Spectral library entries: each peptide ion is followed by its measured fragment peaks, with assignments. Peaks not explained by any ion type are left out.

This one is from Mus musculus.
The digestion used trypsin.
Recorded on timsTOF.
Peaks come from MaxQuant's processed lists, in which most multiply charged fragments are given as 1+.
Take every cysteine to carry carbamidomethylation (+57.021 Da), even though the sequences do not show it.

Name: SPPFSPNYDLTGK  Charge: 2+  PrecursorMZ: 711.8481
120.081 / 34% <immonium F>
129.103 / 44% <y1-H2O+>
130.087 / 16% <y1-NH3+>
136.076 / 100% <immonium Y>
147.113 / 21% <y1+>
157.097 / 40% <a2+>
185.092 / 20% <b2+>
186.124 / 5% <y2-H2O+>
187.108 / 11% <y2-NH3+>
204.134 / 9% <y2+>
254.148 / 6% <a3+>
282.144 / 6% <b3+>
305.182 / 4% <y3+>
429.212 / 4% <b4+>
907.452 / 12% <y8+>
994.479 / 12% <y9+>
1141.543 / 5% <y10+>
1221.582 / 9% <y11-NH3+>
1238.607 / 27% <y11+>
1335.660 / 19% <y12+>
Estimated probability: 99%

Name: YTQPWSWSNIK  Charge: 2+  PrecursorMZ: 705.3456
101.071 / 68% <immonium Q>
129.102 / 56% <y1-H2O+>
130.086 / 16% <y1-NH3+>
136.075 / 100% <immonium Y>
147.113 / 24% <y1+>
159.091 / 29% <immonium W>
237.122 / 14% <a2+>
247.108 / 18% <b2-H2O+>
265.118 / 8% <b2+>
375.165 / 11% <b3-H2O+>
461.272 / 10% <y4+>
509.256 / 7% <y8++>
647.355 / 8% <y5+>
734.385 / 15% <y6+>
920.466 / 9% <y7+>
1017.513 / 54% <y8+>
1127.570 / 11% <y9-H2O+>
Estimated probability: 99%

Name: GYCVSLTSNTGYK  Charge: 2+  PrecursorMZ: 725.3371
129.102 / 9% <y1-H2O+>
130.086 / 3% <y1-NH3+>
133.043 / 71% <immonium C(cam)>
136.076 / 20% <immonium Y>
147.113 / 8% <y1+>
173.128 / 1% <internal SL-CO>
193.097 / 31% <a2+>
201.123 / 4% <internal SL>
216.098 / 1% <internal NT>
221.092 / 14% <b2+>
232.111 / 34% <internal CV-CO>
260.106 / 9% <internal CV>
310.175 / 4% <y2+>
329.128 / 4% <internal CVS-H2O>
347.139 / 6% <internal CVS>
353.127 / 6% <a3+>
367.198 / 9% <y3+>
381.122 / 49% <b3+>
468.245 / 9% <y4+>
480.188 / 1% <b4+>
582.289 / 8% <y5+>
669.319 / 22% <y6+>
752.352 / 7% <y7-H2O+>
770.367 / 45% <y7+>
883.448 / 20% <y8+>
952.471 / 7% <y9-H2O+>
953.455 / 4% <y9-NH3+>
970.483 / 100% <y9+>
1051.542 / 1% <y10-H2O+>
1052.529 / 1% <y10-NH3+>
1069.550 / 30% <y10+>
1229.584 / 8% <y11+>
Estimated probability: 99%

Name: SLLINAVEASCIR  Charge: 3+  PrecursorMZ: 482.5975
102.055 / 20% <immonium E>
133.043 / 3% <immonium C(cam)>
158.092 / 6% <y1-NH3+>
173.129 / 71% <a2+>
175.119 / 20% <y1+>
201.124 / 38% <b2+>
285.155 / 4% <internal NAV>
288.203 / 12% <y2+>
299.171 / 9% <internal INA>
314.208 / 17% <b3+>
341.218 / 8% <internal LIN>
412.255 / 7% <internal LINA>
427.290 / 3% <b4+>
448.234 / 8% <y3+>
535.265 / 37% <y4+>
594.359 / 7% <b6-H2O+>
606.302 / 55% <y5+>
612.376 / 17% <b6+>
717.333 / 13% <y6-H2O+>
735.345 / 100% <y6+>
834.411 / 10% <y7+>
1019.487 / 6% <y9+>
Estimated probability: 99%

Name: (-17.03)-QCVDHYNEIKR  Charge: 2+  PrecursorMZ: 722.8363
101.071 / 21% <immonium Q>
102.056 / 14% <immonium E>
110.072 / 100% <immonium H>
136.076 / 40% <immonium Y>
158.092 / 5% <y1-NH3+>
175.119 / 70% <y1+>
272.071 / 16% <b2+>
416.298 / 13% <y3+>
480.252 / 76% <y7++>
595.231 / 26% <a5+>
623.227 / 16% <b5+>
659.384 / 29% <y5+>
822.449 / 47% <y6+>
941.492 / 13% <y7-H2O+>
942.483 / 7% <y7-NH3+>
1029.377 / 6% <b8+>
1074.543 / 30% <y8+>
Estimated probability: 99%

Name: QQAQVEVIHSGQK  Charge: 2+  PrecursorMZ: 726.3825
101.072 / 38% <a1+>
102.055 / 21% <immonium E>
110.072 / 43% <immonium H>
129.102 / 100% <y1-H2O+>
130.086 / 24% <y1-NH3+>
147.113 / 45% <y1+>
200.103 / 32% <internal QA>
200.138 / 6% <internal QV-CO>
228.134 / 5% <internal QV>
239.114 / 35% <b2-H2O+>
240.098 / 71% <b2-NH3+>
257.125 / 32% <b2+>
310.150 / 7% <b3-H2O+>
311.135 / 46% <b3-NH3+>
328.161 / 38% <b3+>
332.191 / 9% <y3+>
419.226 / 29% <y4+>
439.193 / 28% <b4-NH3+>
538.264 / 25% <b5-NH3+>
556.283 / 56% <y5+>
653.341 / 6% <b12++>
667.304 / 5% <b6-NH3+>
669.371 / 32% <y6+>
765.386 / 9% <b7-H2O+>
768.432 / 21% <y7+>
783.394 / 7% <b7+>
878.466 / 9% <b8-H2O+>
879.467 / 15% <b8-NH3+>
897.481 / 60% <y8+>
996.551 / 50% <y9+>
1124.592 / 13% <y10+>
1195.634 / 35% <y11+>
Estimated probability: 99%